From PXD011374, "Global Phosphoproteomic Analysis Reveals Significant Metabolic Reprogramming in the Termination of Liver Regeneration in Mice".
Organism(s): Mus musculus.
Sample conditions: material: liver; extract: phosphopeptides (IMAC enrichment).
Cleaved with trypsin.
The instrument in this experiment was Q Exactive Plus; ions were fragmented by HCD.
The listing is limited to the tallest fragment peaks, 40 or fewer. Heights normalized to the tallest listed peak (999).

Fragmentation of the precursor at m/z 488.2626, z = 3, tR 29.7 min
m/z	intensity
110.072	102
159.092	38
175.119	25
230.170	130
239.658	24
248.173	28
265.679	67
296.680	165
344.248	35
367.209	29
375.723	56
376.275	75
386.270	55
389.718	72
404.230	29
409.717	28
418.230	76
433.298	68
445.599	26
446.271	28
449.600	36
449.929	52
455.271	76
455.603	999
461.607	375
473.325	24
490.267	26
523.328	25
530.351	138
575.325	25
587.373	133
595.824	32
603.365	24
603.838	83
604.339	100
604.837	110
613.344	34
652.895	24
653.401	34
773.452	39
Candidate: (tmt)-RHS(ph)WGPGK(tmt) - 0.99
Modified residues: a TMT 6/10/11-plex tag on the N-terminus, phosphorylation on S3 and a TMT 6/10/11-plex tag on K8 | Molecular formula: C57[13C]8H102N17[15N]2O17P | Mass error: +0.8 ppm | Share of listed intensity explained: 62% | Bonds covered: 7 of 7 | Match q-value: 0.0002 | Residues whose order the peaks leave open: none
Identified fragments: 376.275: y1+ | 433.298: y2+ | 530.351: y3+ | 265.679: y3++ | 587.373: y4+ | 773.452: y5+ | 386.270: b1+ | 523.328: b2+ | 490.267: y7-H3PO4++ | 296.680: b3-H3PO4++ | 389.718: b4-H3PO4++ | 418.230: b5-H3PO4++ | 455.603: precursor-H3PO4+++ | 110.072: immonium H | 159.092: immonium W | 230.170: tag ion